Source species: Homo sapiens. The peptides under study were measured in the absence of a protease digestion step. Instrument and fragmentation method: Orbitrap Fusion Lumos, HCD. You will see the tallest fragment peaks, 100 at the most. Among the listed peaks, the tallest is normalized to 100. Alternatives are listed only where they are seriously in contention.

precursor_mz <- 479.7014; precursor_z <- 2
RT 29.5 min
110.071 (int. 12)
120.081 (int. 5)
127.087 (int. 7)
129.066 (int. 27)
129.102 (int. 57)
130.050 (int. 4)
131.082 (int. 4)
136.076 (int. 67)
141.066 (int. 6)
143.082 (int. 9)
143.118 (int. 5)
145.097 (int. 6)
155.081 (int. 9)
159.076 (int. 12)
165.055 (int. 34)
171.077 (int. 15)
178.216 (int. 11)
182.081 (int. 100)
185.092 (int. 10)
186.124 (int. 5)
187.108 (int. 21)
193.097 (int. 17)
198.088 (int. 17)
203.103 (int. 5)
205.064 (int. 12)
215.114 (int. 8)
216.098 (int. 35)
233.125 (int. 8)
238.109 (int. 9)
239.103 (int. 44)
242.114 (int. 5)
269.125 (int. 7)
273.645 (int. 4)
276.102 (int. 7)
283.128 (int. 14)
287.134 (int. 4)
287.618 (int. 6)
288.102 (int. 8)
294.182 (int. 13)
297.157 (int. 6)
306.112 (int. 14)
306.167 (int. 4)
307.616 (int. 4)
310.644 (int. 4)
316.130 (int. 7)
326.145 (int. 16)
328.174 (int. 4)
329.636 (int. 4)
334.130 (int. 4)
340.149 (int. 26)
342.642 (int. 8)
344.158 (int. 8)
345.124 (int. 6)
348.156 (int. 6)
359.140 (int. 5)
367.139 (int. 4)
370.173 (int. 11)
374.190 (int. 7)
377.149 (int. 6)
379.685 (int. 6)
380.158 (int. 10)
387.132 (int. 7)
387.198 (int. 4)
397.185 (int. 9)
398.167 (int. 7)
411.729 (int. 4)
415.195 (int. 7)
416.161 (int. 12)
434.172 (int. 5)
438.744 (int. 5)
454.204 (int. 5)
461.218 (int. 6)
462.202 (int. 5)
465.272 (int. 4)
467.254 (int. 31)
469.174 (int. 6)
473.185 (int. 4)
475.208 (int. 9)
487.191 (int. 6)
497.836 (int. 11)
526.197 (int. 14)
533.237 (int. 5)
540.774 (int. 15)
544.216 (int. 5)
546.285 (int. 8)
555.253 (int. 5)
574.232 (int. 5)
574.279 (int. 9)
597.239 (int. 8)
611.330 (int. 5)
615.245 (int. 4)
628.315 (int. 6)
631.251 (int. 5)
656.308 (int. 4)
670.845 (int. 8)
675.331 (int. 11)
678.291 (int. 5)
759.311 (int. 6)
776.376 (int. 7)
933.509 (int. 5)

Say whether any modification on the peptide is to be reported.
Yes, modified as follows: oxidation on M7.

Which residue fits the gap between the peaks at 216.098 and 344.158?
Here the gap is 128.060, a match for glutamine (Q) with its residue mass of 128.059.

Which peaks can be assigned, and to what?
182.081 is y1+ +Y, 239.103 is y2+ +G, 340.149 is y3+ +T, 487.191 is y4+ +M[Oxidation], 615.245 is y6+ +AG, 129.066 is b2+ +GA, 216.098 is b3+ +S, 344.158 is b4+ +Q, 415.195 is b5+ +A, 469.174 is y4-H2O+, 526.197 is y5-H2O+, 597.239 is y6-H2O+, 198.088 is b3-H2O+, 326.145 is b4-H2O+, 397.185 is b5-H2O+, 398.167 is b5-NH3+, 454.204 is b6-H2O+, 555.253 is b7-CH4SO+, 759.311 is b9-H2O+, 387.198 is a5+, 269.125 is int(ASQ-H2O), 276.102 is int(AGM[Oxidation]), 287.134 is int(ASQ), 288.102 is int(GM[Oxidation]T-H2O), 306.112 is int(GM[Oxidation]T), 377.149 is int(AGM[Oxidation]T), 136.076 is immonium Y

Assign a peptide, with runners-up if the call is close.
GASQAGM[Oxidation]TGY
Match probability: 99%

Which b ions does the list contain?
b2, b3, b4 and b5.

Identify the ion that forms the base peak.
The peak at m/z 182.081 is assigned to y1+, which represents the last residue (Y), charge 1+.